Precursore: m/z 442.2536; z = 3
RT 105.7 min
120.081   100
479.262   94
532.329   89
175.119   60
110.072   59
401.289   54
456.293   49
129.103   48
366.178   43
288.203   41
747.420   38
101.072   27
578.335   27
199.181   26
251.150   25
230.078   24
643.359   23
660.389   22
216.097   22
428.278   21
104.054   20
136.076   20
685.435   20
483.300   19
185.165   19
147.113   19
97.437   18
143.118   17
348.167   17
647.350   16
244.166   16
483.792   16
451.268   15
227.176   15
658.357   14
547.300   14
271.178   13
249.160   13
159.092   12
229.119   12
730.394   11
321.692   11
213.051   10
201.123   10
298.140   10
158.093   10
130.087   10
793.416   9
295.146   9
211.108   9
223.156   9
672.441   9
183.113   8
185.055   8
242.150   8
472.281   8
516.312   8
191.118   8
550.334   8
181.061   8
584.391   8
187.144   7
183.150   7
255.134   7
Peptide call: HLDLVSQMIIR (confidence 0.99)
Intensity explained: 57%; Backbone bonds with an ion: 9 of 10; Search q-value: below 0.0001; From protein: Midasin (Mdn1, A2ANY6); Residues: 3791-3801; Organism: Mus musculus; Order not fixed by the main ion series: H1-L2
Labelled peaks: 101.072 [immonium Q], 104.054 [immonium M], 110.072 [immonium H], 158.093 [y1-NH3], 175.119 [y1], 199.181 [int II-CO], 201.123 [int LD-CO], 216.097 [int SQ], 223.156 [a2], 227.176 [int II], 229.119 [int LD], 251.150 [b2], 271.178 [y2-NH3], 288.203 [y2], 348.167 [b3-H2O], 366.178 [b3], 401.289 [y3], 451.268 [a4], 479.262 [b4], 532.329 [y4], 550.334 [a5], 578.335 [b5], 643.359 [y5-NH3], 647.350 [b6-H2O], 660.389 [y5], 730.394 [y6-NH3], 747.420 [y6], 793.416 [b7]

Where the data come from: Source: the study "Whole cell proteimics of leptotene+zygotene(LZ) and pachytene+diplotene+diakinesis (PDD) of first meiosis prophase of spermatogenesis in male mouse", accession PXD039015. The material is from Mus musculus. Digested with trypsin. Fragmentation: HCD; instrument: Q Exactive Plus.